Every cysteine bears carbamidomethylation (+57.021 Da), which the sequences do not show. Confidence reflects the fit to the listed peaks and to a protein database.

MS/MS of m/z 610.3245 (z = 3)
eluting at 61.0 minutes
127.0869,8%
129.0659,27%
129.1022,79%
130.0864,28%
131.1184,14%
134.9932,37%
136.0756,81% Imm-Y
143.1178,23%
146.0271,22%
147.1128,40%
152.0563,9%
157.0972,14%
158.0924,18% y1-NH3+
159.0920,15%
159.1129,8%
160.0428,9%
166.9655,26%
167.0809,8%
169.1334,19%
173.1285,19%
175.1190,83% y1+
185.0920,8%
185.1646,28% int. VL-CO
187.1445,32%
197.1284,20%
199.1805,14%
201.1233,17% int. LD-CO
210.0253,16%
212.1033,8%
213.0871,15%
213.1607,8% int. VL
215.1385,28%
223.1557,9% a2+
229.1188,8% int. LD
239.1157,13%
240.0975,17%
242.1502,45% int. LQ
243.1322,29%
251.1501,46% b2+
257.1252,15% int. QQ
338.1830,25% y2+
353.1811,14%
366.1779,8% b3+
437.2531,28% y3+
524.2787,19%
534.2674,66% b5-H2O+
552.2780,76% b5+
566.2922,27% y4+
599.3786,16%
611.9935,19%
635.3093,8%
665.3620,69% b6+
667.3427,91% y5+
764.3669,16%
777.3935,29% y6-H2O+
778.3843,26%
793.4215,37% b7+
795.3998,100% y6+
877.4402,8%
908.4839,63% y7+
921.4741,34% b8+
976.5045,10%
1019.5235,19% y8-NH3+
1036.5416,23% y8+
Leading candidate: HLDSVLQQLQTEVYR
Conf.: secure
Alternative assignments: -
Chemical formula: C80H129N23O26
Precursor mass error: +2.1 ppm
Matched intensity: 59%
Bonds covered: 12 of 14
Measured neutral mass: 1827.952 Da

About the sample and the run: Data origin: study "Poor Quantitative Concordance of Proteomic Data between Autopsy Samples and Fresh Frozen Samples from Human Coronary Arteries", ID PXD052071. The specimen is from Homo sapiens. The sample: material: left anterior descending coronary artery, proximal segment. The protease used was trypsin. Fragmentation: HCD; instrument: Q Exactive HF.